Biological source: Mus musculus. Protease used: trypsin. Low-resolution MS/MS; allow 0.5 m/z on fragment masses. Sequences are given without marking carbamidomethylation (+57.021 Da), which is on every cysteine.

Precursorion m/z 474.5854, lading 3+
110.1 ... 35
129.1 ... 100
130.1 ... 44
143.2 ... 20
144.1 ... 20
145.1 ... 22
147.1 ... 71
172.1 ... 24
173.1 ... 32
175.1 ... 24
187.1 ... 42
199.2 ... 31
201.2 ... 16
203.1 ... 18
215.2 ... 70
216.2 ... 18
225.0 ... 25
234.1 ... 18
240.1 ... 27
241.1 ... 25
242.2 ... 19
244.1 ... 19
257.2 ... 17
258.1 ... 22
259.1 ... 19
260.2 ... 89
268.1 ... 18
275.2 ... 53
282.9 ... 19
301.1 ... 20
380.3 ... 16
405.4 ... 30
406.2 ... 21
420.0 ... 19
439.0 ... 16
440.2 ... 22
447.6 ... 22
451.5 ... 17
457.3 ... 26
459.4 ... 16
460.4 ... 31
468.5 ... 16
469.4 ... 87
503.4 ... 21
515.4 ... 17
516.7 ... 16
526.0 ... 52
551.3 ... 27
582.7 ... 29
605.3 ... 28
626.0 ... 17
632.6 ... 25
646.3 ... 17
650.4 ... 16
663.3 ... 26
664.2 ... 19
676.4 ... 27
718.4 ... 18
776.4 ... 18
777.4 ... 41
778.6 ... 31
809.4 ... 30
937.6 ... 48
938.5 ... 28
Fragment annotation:
- y1-H2O, 129.1
- y7³⁺ or y4²⁺, 260.2
- y8²⁺, 469.4
- y1, 147.1
- y2, 275.2
- y9²⁺, 526.0
- y8, 937.6
- y7, 777.4
- y10²⁺, 582.7
- y8 isotope, 938.5
- y5, 605.3
- y6, 676.4
- a5, 457.3
- b2, 172.1
- y2-NH3, 258.1
- y11²⁺, 626.0
- y2-H2O, 257.2
Possible peptides:
- NGSLICTASKDKK | 99%
Modifications: only the fixed ones
Elemental formula: C58H104N18O21S
Precursor mass error: -0.0 ppm
Cleavages seen: 9 of 12
Protein: Coronin-1C (Coro1c, Q9WUM4)
Residues: 185-197
Taxon: Mus musculus
Residues whose order the peaks leave open: N1-G2, S9-D11